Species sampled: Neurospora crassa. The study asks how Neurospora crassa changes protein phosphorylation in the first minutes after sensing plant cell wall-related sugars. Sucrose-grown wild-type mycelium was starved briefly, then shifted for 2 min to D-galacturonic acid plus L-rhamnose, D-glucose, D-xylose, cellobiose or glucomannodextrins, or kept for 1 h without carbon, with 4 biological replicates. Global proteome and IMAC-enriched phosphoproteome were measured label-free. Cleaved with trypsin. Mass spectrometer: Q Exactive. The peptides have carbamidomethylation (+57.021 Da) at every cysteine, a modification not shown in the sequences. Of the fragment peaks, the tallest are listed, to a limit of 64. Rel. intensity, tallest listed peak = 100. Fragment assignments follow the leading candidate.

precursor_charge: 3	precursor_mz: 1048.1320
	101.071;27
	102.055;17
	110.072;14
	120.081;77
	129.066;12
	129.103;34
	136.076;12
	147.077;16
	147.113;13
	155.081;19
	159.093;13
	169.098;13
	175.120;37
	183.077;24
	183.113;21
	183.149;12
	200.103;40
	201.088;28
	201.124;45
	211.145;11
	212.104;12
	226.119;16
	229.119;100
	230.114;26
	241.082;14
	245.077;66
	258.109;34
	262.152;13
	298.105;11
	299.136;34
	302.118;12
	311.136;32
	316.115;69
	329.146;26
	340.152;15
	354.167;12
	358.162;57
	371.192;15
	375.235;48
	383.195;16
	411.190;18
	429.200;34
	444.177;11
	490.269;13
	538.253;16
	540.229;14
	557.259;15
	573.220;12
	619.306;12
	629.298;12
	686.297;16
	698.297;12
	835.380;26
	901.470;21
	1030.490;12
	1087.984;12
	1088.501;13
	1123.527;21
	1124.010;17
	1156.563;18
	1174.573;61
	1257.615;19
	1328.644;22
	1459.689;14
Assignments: 175.12 = y1, 262.15 = y2, 375.24 = y3, 490.27 = y4, 619.31 = y5, 835.38 = y7, 1174.57 = y10, 229.12 = b2, 358.16 = b3, 429.20 = b4, 557.26 = b5, 686.30 = b6, 1156.56 = y10-H2O, 1257.62 = y11-H3PO4, 1328.64 = y12-H3PO4, 1459.69 = y13-H3PO4, 1030.49 = y19-H3PO4++, 1123.53 = y21-H3PO4++, 340.15 = b3-H2O, 411.19 = b4-H2O, 540.23 = b5-NH3, 201.12 = a2, 183.08 = int. EA-H2O, 200.10 = int. AQ, 201.09 = int. EA, 212.10 = int. PN, 230.11 = int. QE-CO, 245.08 = int. DE, 258.11 = int. QE, 298.11 = int. DEA-H2O, 311.14 = int. EAQ-H2O, 316.12 = int. DEA, 329.15 = int. EAQ, 371.19 = int. QEL, 444.18 = int. DEAQ, 101.07 = immonium Q, 102.06 = immonium E
Sequences that fit:
1. LDEAQELADEAESLAMAT[Phospho]PNKSEEDLSR 99%
Modifications: phosphorylation on T18; Formula: C125H205N34O56PS; Calculated monoisotopic mass: 3141.3697 Da; Cleavages seen: 12 of 27; Source protein: Mitochondrial division protein 1 (mdv1, Q7S8R5); Location: 234-261